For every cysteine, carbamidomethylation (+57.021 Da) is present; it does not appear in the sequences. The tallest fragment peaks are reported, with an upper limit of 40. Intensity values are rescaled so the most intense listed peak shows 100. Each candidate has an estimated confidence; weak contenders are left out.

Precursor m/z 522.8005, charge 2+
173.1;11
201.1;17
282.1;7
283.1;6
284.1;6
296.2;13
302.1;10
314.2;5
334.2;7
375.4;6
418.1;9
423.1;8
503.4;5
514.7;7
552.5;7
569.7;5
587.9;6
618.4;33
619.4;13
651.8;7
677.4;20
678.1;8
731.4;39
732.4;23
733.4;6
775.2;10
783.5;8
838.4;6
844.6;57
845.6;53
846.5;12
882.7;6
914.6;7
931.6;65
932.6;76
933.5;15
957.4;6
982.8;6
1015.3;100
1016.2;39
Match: ISLLDQLDK (confidence 0.99)
Modifications: none; Calculated mass: 1043.5863 Da; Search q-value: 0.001; Protein match: Nucleolar protein 56 (NOP56, O00567); Protein positions: 172-180; Taxon: Homo sapiens; Measured neutral mass: 1043.586 Da; Peptide ends: one end was not made by the enzyme; Order taken from the database: D8-K9
Fragment assignments:
- 173.1: a2+
- 201.1: b2+
- 296.2: b3-H2O+
- 314.2: b3+
- 375.4: y3+
- 503.4: y4+
- 618.4: y5+
- 619.4: y5+ isotope
- 731.4: y6+
- 732.4: y6+ isotope
- 783.5: b7+
- 844.6: y7+
- 914.6: y8-NH3+
- 931.6: y8+

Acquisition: The sample comes from Homo sapiens. The sample: strain: HEK293 Flp-In T-REx; material: centrosome-nucleus complexes; extract: streptavidin pull-down (BioID). Proteins were digested with trypsin. The mass spectrometer used was Orbitrap Fusion, with CID as the fragmentation method. Fragments were measured at unit resolution, so match them within 0.5 m/z.